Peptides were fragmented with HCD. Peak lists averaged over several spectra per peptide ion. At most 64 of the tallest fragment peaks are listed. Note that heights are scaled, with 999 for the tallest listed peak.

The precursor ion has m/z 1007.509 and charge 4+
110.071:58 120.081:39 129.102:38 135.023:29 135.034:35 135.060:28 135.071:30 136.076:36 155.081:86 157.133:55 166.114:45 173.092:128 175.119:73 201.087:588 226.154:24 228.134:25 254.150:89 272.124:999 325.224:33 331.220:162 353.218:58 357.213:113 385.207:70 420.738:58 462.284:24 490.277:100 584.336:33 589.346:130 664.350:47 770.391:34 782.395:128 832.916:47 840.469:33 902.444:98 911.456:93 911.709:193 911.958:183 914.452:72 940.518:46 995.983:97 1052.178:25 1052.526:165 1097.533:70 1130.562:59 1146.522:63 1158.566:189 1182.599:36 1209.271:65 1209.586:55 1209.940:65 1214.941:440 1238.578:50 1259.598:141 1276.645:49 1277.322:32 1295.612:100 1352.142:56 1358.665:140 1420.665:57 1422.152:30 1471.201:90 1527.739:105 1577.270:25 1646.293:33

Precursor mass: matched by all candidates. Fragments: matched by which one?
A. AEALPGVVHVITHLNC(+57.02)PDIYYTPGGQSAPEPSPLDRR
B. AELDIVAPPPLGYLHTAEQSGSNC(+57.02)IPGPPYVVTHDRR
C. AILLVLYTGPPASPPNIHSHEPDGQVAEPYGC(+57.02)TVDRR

AEALPGVVHVITHLNC(+57.02)PDIYYTPGGQSAPEPSPLDRR, option A. For the b and y ions, the match counts are 25 for A, 5 for B and 3 for C.

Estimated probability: 0.99
Annotation:
- 110.071: immonium H
- 136.076: immonium Y
- 155.081: internal PG
- 166.114: y2^2+
- 173.092: a2
- 175.119: y1
- 201.087: b2
- 228.134: internal LN
- 254.150: internal PGV
- 272.124: b3
- 331.220: y2
- 353.218: internal PGVV
- 357.213: a4
- 385.207: b4
- 420.738: y7^2+
- 490.277: internal PGVVH
- 589.346: internal PGVVHV
- 782.395: y15^2+
- 832.916: y16^2+
- 840.469: y7
- 914.452: y17^2+
- 995.983: y18^2+
- 1052.526: y19^2+
- 1097.533: y29^3+
- 1130.562: y30^3+
- 1158.566: y21^2+
- 1182.599: y32^3+
- 1214.941: y33^3+
- 1238.578: y22^2+
- 1295.612: y23^2+
- 1352.142: y24^2+
- 1420.665: y25^2+
- 1471.201: y26^2+
- 1527.739: y27^2+
- 1577.270: y28^2+